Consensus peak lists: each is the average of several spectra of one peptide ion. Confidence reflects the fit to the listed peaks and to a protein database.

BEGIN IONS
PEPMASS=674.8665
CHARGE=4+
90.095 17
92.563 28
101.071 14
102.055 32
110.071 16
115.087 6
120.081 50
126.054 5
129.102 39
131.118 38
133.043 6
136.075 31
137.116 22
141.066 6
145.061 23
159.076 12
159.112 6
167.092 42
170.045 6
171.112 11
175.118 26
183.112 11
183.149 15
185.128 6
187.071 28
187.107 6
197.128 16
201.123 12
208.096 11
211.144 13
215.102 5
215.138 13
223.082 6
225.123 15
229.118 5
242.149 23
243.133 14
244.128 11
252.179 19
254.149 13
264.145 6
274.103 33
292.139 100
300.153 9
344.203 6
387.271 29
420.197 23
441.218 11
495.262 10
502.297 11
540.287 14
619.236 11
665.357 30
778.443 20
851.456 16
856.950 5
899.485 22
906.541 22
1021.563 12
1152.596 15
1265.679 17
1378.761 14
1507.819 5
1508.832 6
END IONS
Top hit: IQSGELSAIPH[Carbamidomethyl]QLIMDKIYDVLR
Chance of being right: 90%
Also possible: IQSGE[Carbamidomethyl]LSAIPHQLIMDKIYDVLR, probability 5%
The peaks do not settle the modification site.
Modifications: carbamidomethylation on H11 | Elemental formula: C120H198N32O36S | Calculated mass: 2695.4367 Da | Intensity explained: 37% | Protein match: D-tagatose-1,6-bisphosphate aldolase subunit GatZ (gatZ, P0C8J8) | Protein positions: 390-412
Assigned peaks, taking the likeliest candidate: internal-SGE (274.103) | E immonium (102.055) | Y immonium (136.075) | y5 (665.357) | y3 (387.271) | y1 (175.118) | b2 (242.149) | internal-PH[Carbamidomethyl]Q (420.197) | y7 (906.541) | b9 (899.485) | y6 (778.443) | y10 (1265.679) | H immonium (110.071) | y9 (1152.596) | b2-NH3 (225.123) | Q immonium (101.071) | y11 (1378.761) | y8 (1021.563) | y4 (502.297) | internal-GEL (300.153)

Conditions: Taxon: Escherichia coli. The technique used to fragment the peptides was HCD.